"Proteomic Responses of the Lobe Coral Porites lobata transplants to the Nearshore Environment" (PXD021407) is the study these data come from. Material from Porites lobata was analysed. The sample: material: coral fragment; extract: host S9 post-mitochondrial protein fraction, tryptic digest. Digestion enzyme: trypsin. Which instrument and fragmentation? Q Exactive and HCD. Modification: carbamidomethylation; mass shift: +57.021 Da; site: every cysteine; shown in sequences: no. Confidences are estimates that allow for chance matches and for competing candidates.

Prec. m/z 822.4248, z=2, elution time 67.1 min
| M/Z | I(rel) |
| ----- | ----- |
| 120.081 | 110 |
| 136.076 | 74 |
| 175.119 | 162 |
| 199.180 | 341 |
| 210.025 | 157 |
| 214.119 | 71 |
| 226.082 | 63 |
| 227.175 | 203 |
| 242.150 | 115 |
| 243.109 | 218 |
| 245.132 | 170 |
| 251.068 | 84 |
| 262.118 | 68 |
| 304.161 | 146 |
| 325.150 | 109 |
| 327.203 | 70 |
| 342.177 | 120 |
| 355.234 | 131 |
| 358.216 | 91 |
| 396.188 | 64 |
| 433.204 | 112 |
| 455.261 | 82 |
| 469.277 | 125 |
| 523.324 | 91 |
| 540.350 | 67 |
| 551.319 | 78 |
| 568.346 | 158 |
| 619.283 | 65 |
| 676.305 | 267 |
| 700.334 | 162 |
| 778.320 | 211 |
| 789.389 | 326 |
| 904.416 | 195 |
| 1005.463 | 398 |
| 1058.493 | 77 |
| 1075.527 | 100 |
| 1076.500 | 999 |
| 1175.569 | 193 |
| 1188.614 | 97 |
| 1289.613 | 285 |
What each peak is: 175.119 (y1 +R), 304.161 (y2 +E), 433.204 (y3 +E), 619.283 (y4 +W), 676.305 (y5 +G), 789.389 (y6 +L), 904.416 (y7 +D), 1005.463 (y8 +T), 1076.500 (y9 +A), 1175.569 (y10 +V), 1289.613 (y11 +N), 227.175 (b2 +LL), 355.234 (b3 +Q), 469.277 (b4 +N), 568.346 (b5 +V), 1058.493 (y9-H2O), 700.334 (y12-H2O++), 551.319 (b5-NH3), 199.180 (a2), 540.350 (a5), 214.119 (NV internal), 242.150 (LQ internal), 243.109 (QN internal), 342.177 (QNV internal), 455.261 (LQNV internal)
Call: LLQNVATDLGWEER (prob. 99%)
Calculated mass: 1642.8315 Da; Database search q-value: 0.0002; From protein: Aminopeptidase (PLOB_00050145, A0ABN8Q1J9); Location: 770-783